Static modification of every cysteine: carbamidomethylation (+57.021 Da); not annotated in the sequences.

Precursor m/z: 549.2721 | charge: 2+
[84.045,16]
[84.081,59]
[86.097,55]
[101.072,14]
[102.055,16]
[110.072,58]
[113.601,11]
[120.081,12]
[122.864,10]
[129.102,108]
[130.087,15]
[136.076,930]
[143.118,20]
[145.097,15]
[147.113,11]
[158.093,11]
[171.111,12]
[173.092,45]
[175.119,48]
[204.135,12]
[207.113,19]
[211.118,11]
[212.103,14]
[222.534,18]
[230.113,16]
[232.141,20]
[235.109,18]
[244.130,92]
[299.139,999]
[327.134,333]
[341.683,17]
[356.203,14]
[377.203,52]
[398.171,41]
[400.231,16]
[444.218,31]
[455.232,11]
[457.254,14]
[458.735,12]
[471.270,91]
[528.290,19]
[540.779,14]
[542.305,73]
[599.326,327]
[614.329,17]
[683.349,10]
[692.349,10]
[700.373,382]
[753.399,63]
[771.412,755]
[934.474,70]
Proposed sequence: YYATGAARPQ
Assignment confidence: 0.99
Alternatives: -
Error: -0.5 ppm | Explained intensity: 88% | Source protein: Tyrosinase copper-binding domain-containing protein (BJF96_g8120, A0A2J8BUT4) | Protein's organism: Verticillium dahliae | Stretches of unproven order: P9-Q10
Labelled peaks: 244.13 = y2, 400.23 = y3, 471.27 = y4, 542.31 = y5, 599.33 = y6, 700.37 = y7, 771.41 = y8, 934.47 = y9, 327.13 = b2, 398.17 = b3, 683.35 = y7-NH3, 341.68 = y7-H2O^2, 753.40 = y8-H2O, 377.20 = y8-H2O^2, 458.74 = y9-H2O^2, 299.14 = a2, 145.10 = AT-CO internal, 173.09 = AT internal, 207.11 = YA-CO internal, 212.10 = ATG-H2O internal, 230.11 = ATG internal, 235.11 = YA internal, 356.20 = GAAR internal, 84.05 = imm. Q-NH3, 101.07 = imm. Q, 136.08 = imm. Y

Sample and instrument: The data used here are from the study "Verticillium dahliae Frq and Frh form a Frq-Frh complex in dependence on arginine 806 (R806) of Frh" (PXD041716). The origin of the sample is Verticillium dahliae JR2. The sample: strain: JR2; material: mycelium; medium: simulated xylem medium; time: 2 days; extract: GFP pull-down eluate. Proteins were subjected to digestion with trypsin. Data acquired on Q Exactive HF. Fragment m/z values are singly charged equivalents where a charge could be assigned, and as recorded otherwise.